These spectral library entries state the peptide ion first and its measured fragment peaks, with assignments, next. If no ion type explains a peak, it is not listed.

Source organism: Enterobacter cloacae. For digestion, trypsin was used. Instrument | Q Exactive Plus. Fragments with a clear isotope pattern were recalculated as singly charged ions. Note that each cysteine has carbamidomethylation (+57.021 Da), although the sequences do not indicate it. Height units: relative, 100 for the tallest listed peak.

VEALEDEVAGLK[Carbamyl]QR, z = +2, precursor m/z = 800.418
715.423=100 "y6"
229.119=85 "b2"
300.156=77 "b3"
201.124=65 "a2"
644.384=64 "y5"
1187.605=49 "y10"
1058.562=48 "y9"
175.119=43 "y1"
814.495=28 "y7"
474.281=21 "y3"
303.178=18 "y2"
943.543=17 "y8"
1041.546=15 "y9-NH3"
228.135=12 "int. VAG"
242.151=10 "int. AGL"
Reliability: 90%